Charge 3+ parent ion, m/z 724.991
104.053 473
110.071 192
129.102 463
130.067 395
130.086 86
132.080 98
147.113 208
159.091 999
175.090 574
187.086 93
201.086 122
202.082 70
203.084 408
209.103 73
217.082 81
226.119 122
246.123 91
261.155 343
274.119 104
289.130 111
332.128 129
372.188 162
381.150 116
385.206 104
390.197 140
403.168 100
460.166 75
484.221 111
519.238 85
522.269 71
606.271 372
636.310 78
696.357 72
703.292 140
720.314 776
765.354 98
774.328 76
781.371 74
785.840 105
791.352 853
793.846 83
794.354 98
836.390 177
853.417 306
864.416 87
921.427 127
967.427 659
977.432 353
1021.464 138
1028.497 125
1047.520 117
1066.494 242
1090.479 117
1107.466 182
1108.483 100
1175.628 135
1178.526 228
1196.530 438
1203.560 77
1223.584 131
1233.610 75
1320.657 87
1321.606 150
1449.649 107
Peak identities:
159.091 immonium W
720.314 y6+
967.427 b10+
175.090 a2+
104.053 immonium M
129.102 y1-H2O+
203.084 b2+
606.271 y5+
977.432 y18-NH3++
261.155 y2+
1066.494 b11+
147.113 y1+
110.071 immonium H
1107.466 y9+
372.188 y3-H2O+
390.197 y3+
703.292 y6-NH3+
1021.464 y19++
332.128 b3+
921.427 y17++
201.086 internal AE
381.150 internal HGAD
484.221 b10++
274.119 internal WS
385.206 internal AEAL
403.168 b4+
794.354 y14++ M+1
187.086 y3-NH3++
246.123 internal WS-CO
130.086 y1-NH3+
519.238 y4+
793.846 y14++
217.082 internal SE
460.166 internal NSEE
781.371 b8+
209.103 internal AH
202.082 internal SN
Putative peptide: MAEALAHGADVNWSNSEENK (99%)
Formula: C90H137N27O34S
Intensity explained: 66%
Bonds covered: 14 of 19
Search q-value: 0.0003
Precursor neutral mass: 2171.951 Da
Order not shown by the fragments: L5-A6, H7-G8, A9-D10, N12-S14

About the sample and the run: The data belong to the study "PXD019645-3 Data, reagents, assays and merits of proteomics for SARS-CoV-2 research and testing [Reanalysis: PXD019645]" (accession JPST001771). Sample conditions: material: cells. Cleaved with trypsin. Instrument | Orbitrap Fusion Lumos.